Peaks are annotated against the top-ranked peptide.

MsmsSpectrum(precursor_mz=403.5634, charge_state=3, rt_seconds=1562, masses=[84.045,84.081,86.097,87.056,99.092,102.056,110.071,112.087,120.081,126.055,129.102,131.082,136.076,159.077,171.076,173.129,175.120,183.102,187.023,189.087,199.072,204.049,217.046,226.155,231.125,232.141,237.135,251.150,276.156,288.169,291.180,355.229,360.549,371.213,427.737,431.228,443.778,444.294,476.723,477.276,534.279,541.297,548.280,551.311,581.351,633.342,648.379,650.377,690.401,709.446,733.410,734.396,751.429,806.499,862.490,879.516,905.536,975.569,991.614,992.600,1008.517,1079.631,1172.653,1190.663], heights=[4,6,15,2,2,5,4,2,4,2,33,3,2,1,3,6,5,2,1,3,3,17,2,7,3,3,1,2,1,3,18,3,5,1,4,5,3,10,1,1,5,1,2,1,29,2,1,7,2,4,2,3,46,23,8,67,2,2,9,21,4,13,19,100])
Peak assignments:
m/z 175.120: y1
m/z 232.141: y2
m/z 551.311: y4
m/z 276.156: y4++
m/z 650.377: y5
m/z 751.429: y6
m/z 879.516: y7
m/z 992.600: y8
m/z 1079.631: y9
m/z 360.549: y9+++
m/z 371.213: y3-NH3
m/z 534.279: y4-NH3
m/z 633.342: y5-NH3
m/z 733.410: y6-H2O
m/z 734.396: y6-NH3
m/z 862.490: y7-NH3
m/z 975.569: y8-NH3
m/z 199.072: b2-H2O
m/z 541.297: b5-H2O
m/z 102.056: a1
m/z 189.087: a2
m/z 84.045: imm(E-H2O)
m/z 84.081: imm(K-NH3)
m/z 86.097: imm(L/I)
m/z 112.087: imm(R-NH3)
m/z 136.076: imm(Y)
Best match: ESIKTVYRGR
Est. probability: 99%
Mods: none
Elemental formula: C52H89N17O16
Calculated monoisotopic mass: 1207.6673 Da
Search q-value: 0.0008
Protein: Disco-interacting protein 2 homolog B (DIP2B, Q9P265)
Species: Homo sapiens
Measured neutral mass: 1207.668 Da

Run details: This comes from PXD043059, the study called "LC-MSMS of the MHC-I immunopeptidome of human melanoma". Species sampled: Homo sapiens. Conditions of this sample: extract: MHC class I immunoprecipitated peptides. Was there a digestion step? No, the peptides were measured without protease treatment. The peptides were measured on orbitrap.